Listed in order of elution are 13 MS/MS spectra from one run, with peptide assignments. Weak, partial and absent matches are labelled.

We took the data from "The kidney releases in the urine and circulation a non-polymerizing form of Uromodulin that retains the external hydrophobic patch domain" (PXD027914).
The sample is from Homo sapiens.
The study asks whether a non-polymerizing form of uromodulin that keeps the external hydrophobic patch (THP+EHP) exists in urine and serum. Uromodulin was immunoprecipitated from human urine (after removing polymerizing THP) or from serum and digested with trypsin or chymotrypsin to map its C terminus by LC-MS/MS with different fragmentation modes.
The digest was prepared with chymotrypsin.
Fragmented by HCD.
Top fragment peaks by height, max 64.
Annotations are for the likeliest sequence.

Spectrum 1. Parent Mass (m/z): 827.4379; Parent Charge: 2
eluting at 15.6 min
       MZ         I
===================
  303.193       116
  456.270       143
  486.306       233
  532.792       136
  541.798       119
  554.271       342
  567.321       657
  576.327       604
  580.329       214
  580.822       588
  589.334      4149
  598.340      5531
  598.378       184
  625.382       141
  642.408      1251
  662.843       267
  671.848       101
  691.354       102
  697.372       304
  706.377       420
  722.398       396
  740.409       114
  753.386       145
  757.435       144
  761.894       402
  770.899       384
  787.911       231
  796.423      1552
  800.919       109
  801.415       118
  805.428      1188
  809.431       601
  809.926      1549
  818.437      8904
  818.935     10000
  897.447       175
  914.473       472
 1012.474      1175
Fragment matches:
486.31: y4
642.41: y5 +R
757.44: y6 +D
598.34: y10++
706.38: y12++ +TD
770.90: y13++ +E
897.45: b8
1012.47: b9 +D
662.84: b11++ +RR
761.89: b13++ +TP
625.38: y5-NH3
740.41: y6-NH3
589.33: y10-H2O++
697.37: y12-H2O++
753.39: b13-NH3++
818.44: parent-H2O++
818.94: parent-NH3++
554.27: internal-PANRD
Interpretation: IETDPANRDRRTPI (high, 99%)
Modified residues: none
Chemical formula: C68H116N24O24
Share of listed intensity explained: 79%
Specificity: one end was not made by the enzyme
Order not fixed by the main ion series: T3-D4, P5-R8, T12-P13

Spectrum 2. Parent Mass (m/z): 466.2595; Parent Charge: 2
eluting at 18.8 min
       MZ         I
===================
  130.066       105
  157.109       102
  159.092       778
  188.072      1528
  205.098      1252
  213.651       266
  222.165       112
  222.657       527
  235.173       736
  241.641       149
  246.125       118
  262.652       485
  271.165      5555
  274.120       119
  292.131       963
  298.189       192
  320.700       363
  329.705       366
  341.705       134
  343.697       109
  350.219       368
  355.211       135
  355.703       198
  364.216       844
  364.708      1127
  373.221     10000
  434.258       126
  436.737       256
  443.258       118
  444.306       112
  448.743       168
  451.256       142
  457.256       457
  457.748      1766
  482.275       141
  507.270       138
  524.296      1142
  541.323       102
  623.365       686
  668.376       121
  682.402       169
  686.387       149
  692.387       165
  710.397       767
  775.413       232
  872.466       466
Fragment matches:
205.10: y1 +W
292.13: y2 +S
775.41: y6
541.32: b4
271.17: b4++
320.70: b5++ +V
364.22: b6++ +S
274.12: y2-H2O
524.30: b4-NH3
262.65: b4-NH3++
623.37: b5-NH3
710.40: b6-NH3
355.21: b6-H2O++
355.70: b6-NH3++
457.26: parent-H2O++
457.75: parent-NH3++
159.09: Imm-W
Interpretation: RLRN[Deamidated]VSW (high, 99%)
Modified residues: deamidation on N4
Chemical formula: C41H66N14O11
Share of listed intensity explained: 47%
Order not fixed by the main ion series: L2-N4

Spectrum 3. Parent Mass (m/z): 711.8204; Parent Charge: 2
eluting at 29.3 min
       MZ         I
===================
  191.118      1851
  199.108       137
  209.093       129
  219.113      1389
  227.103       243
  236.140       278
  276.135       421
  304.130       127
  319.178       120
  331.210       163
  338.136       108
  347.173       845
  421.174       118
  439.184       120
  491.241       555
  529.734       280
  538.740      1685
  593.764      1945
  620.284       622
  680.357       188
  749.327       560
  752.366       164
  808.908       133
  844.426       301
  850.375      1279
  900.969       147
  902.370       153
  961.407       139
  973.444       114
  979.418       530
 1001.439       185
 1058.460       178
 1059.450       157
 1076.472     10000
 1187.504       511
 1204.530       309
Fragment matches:
331.21: y3 +RVG
491.24: y4 +C[Carbamidomethyl]
620.28: y5 +E
749.33: y6 +E
850.38: y7 +T
979.42: y8 +E
1076.47: y9 +P
538.74: y9++
1204.53: y10 +Q
219.11: b2 +AF
347.17: b3 +Q
961.41: y8-H2O
1058.46: y9-H2O
1059.45: y9-NH3
529.73: y9-H2O++
1187.50: y10-NH3
593.76: y10-H2O++
191.12: a2
319.18: a3
199.11: internal-PE-CO
209.09: internal-PE-H2O
227.10: internal-PE
276.14: internal-FQ
Interpretation: AFQPETEEC[Carbamidomethyl]RVG (high, 99%)
Modified residues: carbamidomethylation on C9
Chemical formula: C59H91N17O22S
Share of listed intensity explained: 92%
Specificity: one end was not made by the enzyme
Order not fixed by the main ion series: A1-F2, R10-G12

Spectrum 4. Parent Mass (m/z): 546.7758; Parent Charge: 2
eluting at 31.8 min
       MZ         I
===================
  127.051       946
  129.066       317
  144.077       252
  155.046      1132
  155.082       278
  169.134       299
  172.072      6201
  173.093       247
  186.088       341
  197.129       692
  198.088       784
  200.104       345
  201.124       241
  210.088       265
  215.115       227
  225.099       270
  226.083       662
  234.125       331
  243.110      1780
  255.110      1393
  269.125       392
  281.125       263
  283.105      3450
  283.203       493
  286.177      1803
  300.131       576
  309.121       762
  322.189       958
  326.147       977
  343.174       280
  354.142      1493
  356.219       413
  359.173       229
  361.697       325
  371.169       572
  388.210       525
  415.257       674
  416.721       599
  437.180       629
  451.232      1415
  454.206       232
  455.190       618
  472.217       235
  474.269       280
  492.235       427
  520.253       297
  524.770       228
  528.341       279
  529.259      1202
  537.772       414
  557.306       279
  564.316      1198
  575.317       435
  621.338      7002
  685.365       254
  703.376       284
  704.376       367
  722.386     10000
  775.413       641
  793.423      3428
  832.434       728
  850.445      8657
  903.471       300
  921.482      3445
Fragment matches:
322.19: y2 +RF
451.23: y3 +E
564.32: y4 +L
621.34: y5 +G
722.39: y6 +T
361.70: y6++
793.42: y7 +A
850.45: y8 +G
921.48: y9 +A
172.07: b2 +GN
243.11: b3 +A
300.13: b4 +G
371.17: b5 +A
472.22: b6 +T
704.38: y6-H2O
775.41: y7-H2O
388.21: y7-H2O++
832.43: y8-H2O
416.72: y8-H2O++
903.47: y9-H2O
155.05: b2-NH3
225.10: b3-H2O
226.08: b3-NH3
283.11: b4-NH3
354.14: b5-NH3
454.21: b6-H2O
455.19: b6-NH3
144.08: a2
215.12: a3
343.17: a5
537.77: parent-H2O++
129.07: internal-AG
155.08: internal-AT-H2O
173.09: internal-AT
186.09: internal-NA
200.10: internal-AGA
Interpretation: GNAGATGLERF (high, 99%)
Modified residues: none
Chemical formula: C46H73N15O16
Share of listed intensity explained: 79%
Specificity: one end was not made by the enzyme
Order not fixed by the main ion series: G1-N2, R10-F11

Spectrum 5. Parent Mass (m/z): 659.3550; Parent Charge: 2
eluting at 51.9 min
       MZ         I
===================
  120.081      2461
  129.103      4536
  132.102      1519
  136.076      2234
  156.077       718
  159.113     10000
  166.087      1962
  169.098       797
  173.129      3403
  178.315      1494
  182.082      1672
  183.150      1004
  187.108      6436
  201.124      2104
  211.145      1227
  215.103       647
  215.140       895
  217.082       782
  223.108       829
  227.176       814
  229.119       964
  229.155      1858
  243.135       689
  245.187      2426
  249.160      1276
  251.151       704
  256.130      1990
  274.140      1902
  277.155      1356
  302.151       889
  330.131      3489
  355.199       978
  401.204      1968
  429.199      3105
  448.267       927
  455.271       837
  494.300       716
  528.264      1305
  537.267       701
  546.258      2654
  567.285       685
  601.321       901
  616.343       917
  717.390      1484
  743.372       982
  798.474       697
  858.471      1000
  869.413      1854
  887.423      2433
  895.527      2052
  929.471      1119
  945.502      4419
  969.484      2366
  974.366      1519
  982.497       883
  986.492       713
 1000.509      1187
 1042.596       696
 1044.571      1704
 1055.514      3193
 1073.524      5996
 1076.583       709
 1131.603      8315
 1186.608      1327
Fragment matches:
132.10: y1 +L
245.19: y2 +L
601.32: y6
858.47: y8 +RT
945.50: y9 +S
1044.57: y10 +V
1131.60: y11 +S
187.11: b2 +SV
274.14: b3 +S
616.34: b6 +VSR
717.39: b7 +T
929.47: b9 +PD
986.49: b10 +G
1073.52: b11 +S
537.27: b11++
1186.61: b12 +L
227.18: y2-H2O
169.10: b2-H2O
256.13: b3-H2O
355.20: b4-H2O
1055.51: b11-H2O
528.26: b11-H2O++
159.11: a2
173.13: internal-SL-CO
201.12: internal-SL
Interpretation: SVSVSRTPDGSLL (high, 99%)
Modified residues: none
Chemical formula: C55H96N16O21
Share of listed intensity explained: 53%
Specificity: one end was not made by the enzyme
Order not fixed by the main ion series: S1-V2, P8-D9

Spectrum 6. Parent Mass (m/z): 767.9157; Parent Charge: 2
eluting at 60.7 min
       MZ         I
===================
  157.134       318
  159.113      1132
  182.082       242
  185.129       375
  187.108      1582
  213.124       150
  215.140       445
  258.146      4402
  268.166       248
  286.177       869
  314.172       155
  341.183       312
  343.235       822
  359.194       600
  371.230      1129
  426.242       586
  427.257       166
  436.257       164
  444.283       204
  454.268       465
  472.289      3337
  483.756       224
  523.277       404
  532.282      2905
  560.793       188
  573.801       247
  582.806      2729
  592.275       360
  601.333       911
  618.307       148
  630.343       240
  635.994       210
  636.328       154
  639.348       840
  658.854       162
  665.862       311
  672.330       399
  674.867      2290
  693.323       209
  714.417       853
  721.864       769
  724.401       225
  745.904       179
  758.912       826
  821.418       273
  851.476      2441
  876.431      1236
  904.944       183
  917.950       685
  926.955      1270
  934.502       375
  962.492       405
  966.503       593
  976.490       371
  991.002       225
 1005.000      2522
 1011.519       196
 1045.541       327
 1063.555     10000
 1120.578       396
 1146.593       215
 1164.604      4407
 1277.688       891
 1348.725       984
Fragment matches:
472.29: y4
601.33: y5 +E
714.42: y6 +L
851.48: y7 +H
426.24: y7++
966.50: y8 +D
483.76: y8++
1164.60: y10 +TP
582.81: y10++
1277.69: y11 +I
639.35: y11++
1348.73: y12 +A
674.87: y12++
724.40: y13++ +V
187.11: b2 +SV
258.15: b3 +A
371.23: b4 +I
821.42: b8
934.50: b9 +L
1063.56: b10 +E
658.85: b12++ +PR
1146.59: y10-H2O
573.80: y10-H2O++
630.34: y11-H2O++
665.86: y12-H2O++
454.27: b5-H2O
1045.54: b10-H2O
159.11: a2
343.24: a4
758.91: parent-H2O++
157.13: internal-AI-CO
185.13: internal-AI
215.14: internal-IT
268.17: internal-AIT-H2O
286.18: internal-AIT
592.28: internal-PDHLE
Interpretation: SVAITPDHLEPRLS (high, 99%)
Modified residues: none
Chemical formula: C67H111N19O22
Share of listed intensity explained: 76%
Specificity: one end was not made by the enzyme
Order not fixed by the main ion series: T5-P6, P11-R12, L13-S14

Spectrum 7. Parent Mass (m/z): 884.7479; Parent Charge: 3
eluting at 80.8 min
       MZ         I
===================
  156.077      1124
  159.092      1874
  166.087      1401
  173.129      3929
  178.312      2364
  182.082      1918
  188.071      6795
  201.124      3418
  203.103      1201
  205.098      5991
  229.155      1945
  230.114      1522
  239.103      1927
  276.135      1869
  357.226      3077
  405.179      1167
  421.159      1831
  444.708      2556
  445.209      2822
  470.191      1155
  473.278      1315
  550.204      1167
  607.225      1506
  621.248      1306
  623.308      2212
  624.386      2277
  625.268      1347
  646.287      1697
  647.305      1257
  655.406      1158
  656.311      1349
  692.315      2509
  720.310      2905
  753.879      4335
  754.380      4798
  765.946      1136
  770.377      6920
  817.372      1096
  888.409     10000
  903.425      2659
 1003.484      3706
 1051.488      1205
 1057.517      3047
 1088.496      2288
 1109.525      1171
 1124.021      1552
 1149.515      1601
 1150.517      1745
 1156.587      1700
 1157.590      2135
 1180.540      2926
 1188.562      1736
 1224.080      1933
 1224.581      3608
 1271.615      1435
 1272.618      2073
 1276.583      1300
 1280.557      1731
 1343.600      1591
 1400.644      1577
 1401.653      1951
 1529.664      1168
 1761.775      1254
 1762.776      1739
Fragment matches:
205.10: y1 +W
276.14: y2 +A
646.29: y6
201.12: b2 +TV
1003.48: b20++
1109.53: b22++ +PD
1188.56: b24++ +TG
1224.08: b25++ +A
173.13: a2
159.09: Imm-W
1224.58: b25++ iso1
Interpretation: TVPEHSATGSVVTDSIHATDPDTGAW selected as M+1 (low, 60%) or none of these (low, 40%)

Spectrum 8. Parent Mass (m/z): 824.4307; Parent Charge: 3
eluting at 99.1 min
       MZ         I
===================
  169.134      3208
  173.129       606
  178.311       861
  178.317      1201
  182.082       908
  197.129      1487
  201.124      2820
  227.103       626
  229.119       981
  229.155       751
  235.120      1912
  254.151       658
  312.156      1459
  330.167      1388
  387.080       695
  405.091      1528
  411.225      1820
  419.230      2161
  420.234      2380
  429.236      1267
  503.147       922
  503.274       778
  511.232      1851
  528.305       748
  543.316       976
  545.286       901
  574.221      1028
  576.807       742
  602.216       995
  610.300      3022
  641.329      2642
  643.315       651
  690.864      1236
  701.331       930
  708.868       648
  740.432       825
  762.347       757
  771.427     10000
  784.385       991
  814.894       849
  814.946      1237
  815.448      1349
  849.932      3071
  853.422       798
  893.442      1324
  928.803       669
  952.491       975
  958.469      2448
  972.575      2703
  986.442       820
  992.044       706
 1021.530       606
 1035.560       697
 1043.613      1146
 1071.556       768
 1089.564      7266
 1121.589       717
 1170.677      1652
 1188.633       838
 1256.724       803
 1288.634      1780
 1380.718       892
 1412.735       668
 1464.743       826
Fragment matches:
893.44: y8
1089.56: y10 +PV
545.29: y10++
1188.63: y11 +V
1464.74: y13 +FE
849.93: y15++ +PH
229.12: b2 +N[Deamidated]I
330.17: b3 +T
429.24: b4 +V
528.31: b5 +V
771.43: b7 +KD
503.27: b9++ +PH
576.81: b10++ +F
641.33: b11++ +E
1380.72: b12 +V
690.86: b12++
1071.56: y10-H2O
312.16: b3-H2O
411.23: b4-H2O
201.12: a2
169.13: internal-VP-CO
197.13: internal-VP
235.12: internal-PH
511.23: internal-PHFE
610.30: internal-PHFEV
701.33: internal-PVTC[Carbamidomethyl]DK
Interpretation: N[Deamidated]ITVVKDPHFEVPVTC[Carbamidomethyl]DKTGVL selected as M+2 (fairly high, 90%)
Modified residues: deamidation on N1 and carbamidomethylation on C16
Chemical formula: C110H177N27O35S
Share of listed intensity explained: 57%
Order not fixed by the main ion series: N1-I2, K6-D7, P8-H9, P13-V14, T15-L22

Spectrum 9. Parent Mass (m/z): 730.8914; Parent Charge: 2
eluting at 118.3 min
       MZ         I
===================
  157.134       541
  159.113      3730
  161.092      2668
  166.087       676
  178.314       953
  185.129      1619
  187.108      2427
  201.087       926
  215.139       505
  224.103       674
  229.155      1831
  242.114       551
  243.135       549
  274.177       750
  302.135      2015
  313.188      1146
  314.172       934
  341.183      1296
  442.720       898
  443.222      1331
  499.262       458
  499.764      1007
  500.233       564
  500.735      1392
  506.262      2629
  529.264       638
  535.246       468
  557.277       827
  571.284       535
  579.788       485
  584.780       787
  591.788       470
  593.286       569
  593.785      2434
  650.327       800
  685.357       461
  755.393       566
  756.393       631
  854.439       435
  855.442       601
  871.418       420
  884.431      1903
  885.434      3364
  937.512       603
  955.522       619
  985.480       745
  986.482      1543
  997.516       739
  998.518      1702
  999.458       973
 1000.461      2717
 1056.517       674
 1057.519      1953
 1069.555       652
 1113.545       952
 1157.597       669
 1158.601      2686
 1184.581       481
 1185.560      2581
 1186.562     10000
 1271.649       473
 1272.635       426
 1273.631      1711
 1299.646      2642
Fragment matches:
166.09: y1 +F
506.26: y5
443.22: b4
571.28: b5 +Q
955.52: b9
937.51: b9-H2O
Interpretation: LSQNQIASLPSGVF (fairly high, 90%)
Modified residues: none
Chemical formula: C65H105N17O21
Share of listed intensity explained: 8%
Specificity: one end was not made by the enzyme
Order not fixed by the main ion series: L1-N4, I6-L9, P10-V13

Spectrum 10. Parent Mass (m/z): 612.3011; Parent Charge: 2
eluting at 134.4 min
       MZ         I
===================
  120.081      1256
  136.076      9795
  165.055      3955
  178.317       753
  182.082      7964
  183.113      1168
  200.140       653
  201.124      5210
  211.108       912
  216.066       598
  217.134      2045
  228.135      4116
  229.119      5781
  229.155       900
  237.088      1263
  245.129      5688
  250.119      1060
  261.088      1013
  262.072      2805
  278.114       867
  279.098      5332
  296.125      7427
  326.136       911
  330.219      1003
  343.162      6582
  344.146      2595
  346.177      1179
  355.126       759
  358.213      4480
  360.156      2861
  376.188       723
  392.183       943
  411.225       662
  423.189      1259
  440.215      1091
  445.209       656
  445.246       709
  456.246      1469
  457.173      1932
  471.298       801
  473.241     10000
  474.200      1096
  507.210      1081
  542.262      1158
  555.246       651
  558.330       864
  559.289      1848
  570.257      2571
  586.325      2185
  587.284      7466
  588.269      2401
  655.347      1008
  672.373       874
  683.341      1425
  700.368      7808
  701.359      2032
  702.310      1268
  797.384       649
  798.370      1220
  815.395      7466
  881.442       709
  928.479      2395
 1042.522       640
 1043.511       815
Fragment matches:
182.08: y1 +Y
296.13: y2 +N
881.44: y7
228.14: b2 +IN
343.16: b3 +D
440.22: b4 +P
587.28: b5 +F
700.37: b6 +I
815.40: b7 +D
928.48: b8 +L
1042.52: b9 +N
278.11: y2-H2O
279.10: y2-NH3
392.18: y3-NH3
507.21: y4-NH3
211.11: b2-NH3
326.14: b3-NH3
423.19: b4-NH3
570.26: b5-NH3
683.34: b6-NH3
797.38: b7-H2O
798.37: b7-NH3
200.14: a2
559.29: a5
672.37: a6
201.12: internal-ID-CO
217.13: internal-PF-CO
229.12: internal-ID
245.13: internal-PF
358.21: internal-PFI
360.16: internal-DPF
376.19: internal-FID
456.25: internal-IDLN
473.24: internal-DPFI
474.20: internal-NDPF
586.33: internal-PFIDL
120.08: Imm-F
136.08: Imm-Y
Interpretation: INDPFIDLNY (high, 99%)
Modified residues: none
Chemical formula: C57H82N12O18
Share of listed intensity explained: 79%
Specificity: one end was not made by the enzyme
Order not fixed by the main ion series: I1-N2

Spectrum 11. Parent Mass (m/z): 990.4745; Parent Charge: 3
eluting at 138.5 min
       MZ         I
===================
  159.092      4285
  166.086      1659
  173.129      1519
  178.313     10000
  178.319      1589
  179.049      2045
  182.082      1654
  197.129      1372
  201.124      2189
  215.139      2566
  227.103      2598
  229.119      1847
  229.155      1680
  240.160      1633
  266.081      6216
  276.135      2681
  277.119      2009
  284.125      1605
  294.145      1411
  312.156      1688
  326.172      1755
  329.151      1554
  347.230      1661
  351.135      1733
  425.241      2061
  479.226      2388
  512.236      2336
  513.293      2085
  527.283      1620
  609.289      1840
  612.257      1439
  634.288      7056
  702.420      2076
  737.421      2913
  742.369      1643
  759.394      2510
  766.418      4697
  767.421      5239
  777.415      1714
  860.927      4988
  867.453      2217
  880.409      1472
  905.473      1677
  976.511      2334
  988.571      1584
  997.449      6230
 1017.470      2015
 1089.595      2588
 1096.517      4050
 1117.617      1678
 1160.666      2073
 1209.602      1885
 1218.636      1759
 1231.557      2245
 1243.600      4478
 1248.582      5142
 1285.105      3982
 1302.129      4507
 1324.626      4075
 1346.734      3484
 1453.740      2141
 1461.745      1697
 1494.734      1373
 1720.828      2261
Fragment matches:
166.09: y1 +F
997.45: y9
1096.52: y10 +V
1209.60: y11 +L
1324.63: y12 +D
1494.73: y14 +GI
1720.83: y16 +PE
860.93: y16++
759.39: b6
1248.58: b10
880.41: b15++
742.37: b6-NH3
1231.56: b10-NH3
284.13: internal-PEG
326.17: internal-LPD
512.24: internal-PEGID
159.09: Imm-W
Interpretation: QWHPPLPDNYPEGIDLVTDEAEASKF selected as M+1 (fairly high, 90%)
Modified residues: none
Chemical formula: C135H194N32O44
Share of listed intensity explained: 29%
Order not fixed by the main ion series: Q1-L6, P7-Y10, P11-E12, G13-I14, T18-K25

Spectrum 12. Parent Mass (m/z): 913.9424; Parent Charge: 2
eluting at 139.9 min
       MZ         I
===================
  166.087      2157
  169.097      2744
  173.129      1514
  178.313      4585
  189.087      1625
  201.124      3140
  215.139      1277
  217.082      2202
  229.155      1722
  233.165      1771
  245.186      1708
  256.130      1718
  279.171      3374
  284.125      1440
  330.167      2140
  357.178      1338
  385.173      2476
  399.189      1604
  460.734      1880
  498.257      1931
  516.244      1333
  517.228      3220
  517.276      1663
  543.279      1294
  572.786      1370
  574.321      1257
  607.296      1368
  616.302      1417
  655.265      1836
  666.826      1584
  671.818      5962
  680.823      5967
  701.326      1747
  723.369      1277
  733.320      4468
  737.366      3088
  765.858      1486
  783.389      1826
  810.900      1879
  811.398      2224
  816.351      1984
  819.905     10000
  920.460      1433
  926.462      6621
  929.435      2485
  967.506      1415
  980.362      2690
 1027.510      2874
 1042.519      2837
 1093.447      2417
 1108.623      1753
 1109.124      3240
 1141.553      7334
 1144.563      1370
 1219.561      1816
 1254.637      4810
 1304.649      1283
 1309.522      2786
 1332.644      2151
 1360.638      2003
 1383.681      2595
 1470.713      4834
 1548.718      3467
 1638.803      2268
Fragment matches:
166.09: y1 +F
279.17: y2 +L
517.23: y4 +SE[Cation:Na]
926.46: y8
1027.51: y9 +T
1141.55: y10 +N
1254.64: y11 +I
1383.68: y12 +E
1470.71: y13 +S
1638.80: y15 +PA
189.09: b2 +ST
357.18: b4 +PA
1548.72: b15
811.40: y7-H2O
256.13: internal-PAS
330.17: internal-SEI
385.17: internal-PASE
498.26: internal-PASEI
Interpretation: STPASEINTPAQISELF + a sodium ion in place of a proton (+21.982 Da) (site open) (fairly high, 90%)

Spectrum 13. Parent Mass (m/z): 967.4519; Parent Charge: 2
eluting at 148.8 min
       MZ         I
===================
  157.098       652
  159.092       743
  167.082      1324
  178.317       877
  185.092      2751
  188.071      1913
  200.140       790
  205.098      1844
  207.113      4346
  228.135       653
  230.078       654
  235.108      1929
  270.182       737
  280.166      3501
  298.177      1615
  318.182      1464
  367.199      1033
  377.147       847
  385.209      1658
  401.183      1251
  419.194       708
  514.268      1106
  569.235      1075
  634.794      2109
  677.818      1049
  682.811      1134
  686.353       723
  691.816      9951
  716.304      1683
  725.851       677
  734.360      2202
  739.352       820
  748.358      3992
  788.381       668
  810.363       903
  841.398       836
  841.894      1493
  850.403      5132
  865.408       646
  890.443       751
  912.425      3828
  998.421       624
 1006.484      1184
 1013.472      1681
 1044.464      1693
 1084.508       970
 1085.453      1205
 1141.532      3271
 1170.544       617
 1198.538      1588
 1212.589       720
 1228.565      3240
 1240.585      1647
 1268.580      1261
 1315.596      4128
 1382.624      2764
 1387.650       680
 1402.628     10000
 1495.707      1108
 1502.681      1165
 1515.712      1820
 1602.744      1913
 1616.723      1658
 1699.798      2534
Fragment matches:
205.10: y1 +W
318.18: y2 +I
569.24: y4 +D[Cation:Na]N
716.30: y5 +F
912.43: y7 +PV
1013.47: y8 +T
1084.51: y9 +A
1141.53: y10 +G
1228.57: y11 +S
1315.60: y12 +S
1402.63: y13 +S
1515.71: y14 +I
1602.74: y15 +S
1699.80: y16 +P
235.11: b2 +AY
419.19: b4 +PS
850.40: b9
1502.68: b15
1616.72: b16 +N
401.18: b4-H2O
514.27: b5-H2O
207.11: a2
157.10: internal-PS-CO
167.08: internal-PS-H2O
185.09: internal-PS
200.14: internal-NI-CO
228.14: internal-NI
280.17: internal-PSI-H2O
298.18: internal-PSI
385.21: internal-PSIS
159.09: Imm-W
Interpretation: AYPSISSSGATPVFDNIW, carrying a sodium ion in place of a proton (+21.982 Da) at an undetermined site (fairly high, 90%)